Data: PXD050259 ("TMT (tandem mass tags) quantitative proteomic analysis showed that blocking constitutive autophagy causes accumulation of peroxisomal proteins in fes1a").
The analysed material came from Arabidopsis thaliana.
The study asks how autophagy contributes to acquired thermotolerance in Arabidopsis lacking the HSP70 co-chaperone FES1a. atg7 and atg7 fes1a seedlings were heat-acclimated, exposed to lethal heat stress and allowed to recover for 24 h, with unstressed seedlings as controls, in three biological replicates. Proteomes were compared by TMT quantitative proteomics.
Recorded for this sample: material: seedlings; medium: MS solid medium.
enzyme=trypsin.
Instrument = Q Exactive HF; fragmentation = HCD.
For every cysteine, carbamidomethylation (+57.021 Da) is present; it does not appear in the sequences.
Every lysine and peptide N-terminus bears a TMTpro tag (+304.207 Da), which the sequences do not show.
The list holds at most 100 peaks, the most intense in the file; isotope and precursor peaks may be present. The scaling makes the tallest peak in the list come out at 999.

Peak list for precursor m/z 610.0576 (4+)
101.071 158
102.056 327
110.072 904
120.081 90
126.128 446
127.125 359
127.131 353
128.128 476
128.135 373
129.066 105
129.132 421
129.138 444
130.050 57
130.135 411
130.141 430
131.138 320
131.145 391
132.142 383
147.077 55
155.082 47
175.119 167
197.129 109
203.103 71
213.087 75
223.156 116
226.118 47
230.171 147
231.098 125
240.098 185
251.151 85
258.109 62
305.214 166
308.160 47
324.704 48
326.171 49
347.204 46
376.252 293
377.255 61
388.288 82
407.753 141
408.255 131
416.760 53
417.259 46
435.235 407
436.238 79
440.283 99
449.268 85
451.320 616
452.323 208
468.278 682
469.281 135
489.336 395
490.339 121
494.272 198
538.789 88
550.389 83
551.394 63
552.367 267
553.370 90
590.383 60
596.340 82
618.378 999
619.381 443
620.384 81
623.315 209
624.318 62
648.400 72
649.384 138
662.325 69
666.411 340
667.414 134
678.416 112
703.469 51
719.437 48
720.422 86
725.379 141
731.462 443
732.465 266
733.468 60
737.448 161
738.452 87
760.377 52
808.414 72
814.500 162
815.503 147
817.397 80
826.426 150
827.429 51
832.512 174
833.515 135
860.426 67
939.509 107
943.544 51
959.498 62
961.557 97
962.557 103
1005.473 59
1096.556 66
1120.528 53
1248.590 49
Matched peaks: 175.119 -> y1 +R, 347.204 -> y3 +AT, 494.272 -> y4 +F, 623.315 -> y5 +E, 760.377 -> y6 +H, 817.397 -> y7 +G, 1005.473 -> y9 +ST, 449.268 -> b2 +GS, 596.340 -> b3 +F, 725.379 -> b4 +E, 826.426 -> b5 +T, 939.509 -> b6 +I, 538.789 -> b7 2+ +H, 808.414 -> b5-H2O, 101.071 -> imm. Q, 102.056 -> imm. E, 110.072 -> imm. H, 120.081 -> imm. F, 305.214 -> cleaved tag, 126.128 -> reporter ion, 127.125 -> reporter ion, 127.131 -> reporter ion, 128.128 -> reporter ion, 128.135 -> reporter ion, 129.132 -> reporter ion, 129.138 -> reporter ion, 130.135 -> reporter ion, 130.141 -> reporter ion, 131.138 -> reporter ion, 131.145 -> reporter ion, 132.142 -> reporter ion, 624.318 -> y5 isotope, 827.429 -> b5 isotope
Putative peptide: GSFETIHIQDSTGHEFATR 99%
PTMs: only the fixed ones | Mass error: +0.8 ppm | Explained intensity: 44% | Cleavages seen: 13 of 18 | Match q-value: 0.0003 | Observed mass: 2436.201 Da | Order not fixed by the main ion series: G1-S2, I8-D10, S11-T12, A17-T18
Likely also present: AIELTEQANTK (3+), giving 451.320 -> y1, 489.336 -> b2, 552.367 -> y2, 618.378 -> b3, 666.411 -> y3, 731.462 -> b4, 737.448 -> y4, 832.512 -> b5, 961.557 -> b6